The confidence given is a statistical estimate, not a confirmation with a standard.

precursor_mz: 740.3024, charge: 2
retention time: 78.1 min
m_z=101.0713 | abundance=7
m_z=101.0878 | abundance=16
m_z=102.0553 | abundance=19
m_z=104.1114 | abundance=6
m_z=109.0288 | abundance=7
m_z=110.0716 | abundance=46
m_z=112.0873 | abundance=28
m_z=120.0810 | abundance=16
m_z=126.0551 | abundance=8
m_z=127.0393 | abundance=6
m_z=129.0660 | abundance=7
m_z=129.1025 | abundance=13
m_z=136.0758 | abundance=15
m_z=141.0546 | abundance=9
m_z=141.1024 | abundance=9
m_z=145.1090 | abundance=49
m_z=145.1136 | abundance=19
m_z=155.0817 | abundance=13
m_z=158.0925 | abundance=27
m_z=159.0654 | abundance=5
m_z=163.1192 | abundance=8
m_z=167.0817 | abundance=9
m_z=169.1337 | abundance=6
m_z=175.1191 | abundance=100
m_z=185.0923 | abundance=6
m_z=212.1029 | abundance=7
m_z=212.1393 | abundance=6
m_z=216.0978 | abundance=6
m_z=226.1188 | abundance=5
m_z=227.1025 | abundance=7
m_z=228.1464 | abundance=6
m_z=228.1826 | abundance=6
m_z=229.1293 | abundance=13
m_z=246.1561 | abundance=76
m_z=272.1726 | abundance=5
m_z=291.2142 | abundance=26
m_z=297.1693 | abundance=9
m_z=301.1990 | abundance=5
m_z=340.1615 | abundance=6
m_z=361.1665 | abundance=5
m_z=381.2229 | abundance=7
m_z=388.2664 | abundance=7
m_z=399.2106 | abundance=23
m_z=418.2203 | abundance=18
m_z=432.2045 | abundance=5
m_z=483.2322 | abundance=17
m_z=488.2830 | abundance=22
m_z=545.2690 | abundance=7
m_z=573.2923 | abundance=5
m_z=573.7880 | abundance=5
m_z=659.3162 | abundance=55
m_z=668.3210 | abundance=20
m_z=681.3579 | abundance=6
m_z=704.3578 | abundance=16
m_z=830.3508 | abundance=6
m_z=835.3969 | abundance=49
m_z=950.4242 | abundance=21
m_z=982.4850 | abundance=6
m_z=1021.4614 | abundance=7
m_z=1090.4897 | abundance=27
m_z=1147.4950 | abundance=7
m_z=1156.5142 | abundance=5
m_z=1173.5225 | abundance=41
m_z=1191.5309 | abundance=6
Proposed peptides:
  [+144.1021]-M[+15.9949]S[+79.9663]ADMSEIEAR	0.99
Modifications: an iTRAQ 4-plex tag on the N-terminus, oxidation on M1 and phosphorylation on S2
Error: -0.1 ppm
Explained intensity: 46%
Backbone bonds with an ion: 7 of 10
From protein: Mitogen-activated protein kinase kinase kinase 7 (Map3k7, Q62073)
Taxon: Mus musculus
Precursor neutral mass: 1478.590 Da
Order taken from the database: M1-S2, S6-E7, I8-E9
Peak assignments:
m_z=101.0713 | abundance=7 | ann=?
m_z=101.0878 | abundance=16 | ann=?
m_z=102.0553 | abundance=19 | ann=immonium E
m_z=104.1114 | abundance=6 | ann=?
m_z=109.0288 | abundance=7 | ann=?
m_z=110.0716 | abundance=46 | ann=?
m_z=112.0873 | abundance=28 | ann=immonium R-NH3
m_z=120.0810 | abundance=16 | ann=?
m_z=126.0551 | abundance=8 | ann=?
m_z=127.0393 | abundance=6 | ann=?
m_z=129.0660 | abundance=7 | ann=?
m_z=129.1025 | abundance=13 | ann=?
m_z=136.0758 | abundance=15 | ann=?
m_z=141.0546 | abundance=9 | ann=?
m_z=141.1024 | abundance=9 | ann=?
m_z=145.1090 | abundance=49 | ann=cleaved tag
m_z=145.1136 | abundance=19 | ann=?
m_z=155.0817 | abundance=13 | ann=?
m_z=158.0925 | abundance=27 | ann=y1-NH3+
m_z=159.0654 | abundance=5 | ann=?
m_z=163.1192 | abundance=8 | ann=?
m_z=167.0817 | abundance=9 | ann=?
m_z=169.1337 | abundance=6 | ann=?
m_z=175.1191 | abundance=100 | ann=y1+
m_z=185.0923 | abundance=6 | ann=?
m_z=212.1029 | abundance=7 | ann=?
m_z=212.1393 | abundance=6 | ann=?
m_z=216.0978 | abundance=6 | ann=?
m_z=226.1188 | abundance=5 | ann=?
m_z=227.1025 | abundance=7 | ann=?
m_z=228.1464 | abundance=6 | ann=y2-H2O+
m_z=228.1826 | abundance=6 | ann=?
m_z=229.1293 | abundance=13 | ann=y2-NH3+
m_z=246.1561 | abundance=76 | ann=y2+
m_z=272.1726 | abundance=5 | ann=?
m_z=291.2142 | abundance=26 | ann=?
m_z=297.1693 | abundance=9 | ann=?
m_z=301.1990 | abundance=5 | ann=?
m_z=340.1615 | abundance=6 | ann=?
m_z=361.1665 | abundance=5 | ann=b2-H3PO4+
m_z=381.2229 | abundance=7 | ann=?
m_z=388.2664 | abundance=7 | ann=?
m_z=399.2106 | abundance=23 | ann=?
m_z=418.2203 | abundance=18 | ann=?
m_z=432.2045 | abundance=5 | ann=b3-H3PO4+
m_z=483.2322 | abundance=17 | ann=?
m_z=488.2830 | abundance=22 | ann=y4+
m_z=545.2690 | abundance=7 | ann=?
m_z=573.2923 | abundance=5 | ann=?
m_z=573.7880 | abundance=5 | ann=?
m_z=659.3162 | abundance=55 | ann=?
m_z=668.3210 | abundance=20 | ann=?
m_z=681.3579 | abundance=6 | ann=?
m_z=704.3578 | abundance=16 | ann=y6+
m_z=830.3508 | abundance=6 | ann=?
m_z=835.3969 | abundance=49 | ann=y7+
m_z=950.4242 | abundance=21 | ann=y8+
m_z=982.4850 | abundance=6 | ann=?
m_z=1021.4614 | abundance=7 | ann=y9+
m_z=1090.4897 | abundance=27 | ann=y10-H3PO4+
m_z=1147.4950 | abundance=7 | ann=?
m_z=1156.5142 | abundance=5 | ann=?
m_z=1173.5225 | abundance=41 | ann=?
m_z=1191.5309 | abundance=6 | ann=?

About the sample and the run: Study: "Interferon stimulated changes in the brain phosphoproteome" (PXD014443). Derived from Mus musculus. Conditions of this sample: material: primary astrocytes; extract: singly phosphorylated peptides; fraction: 2. Protease for the digest: trypsin. Spectra were acquired on Q Exactive.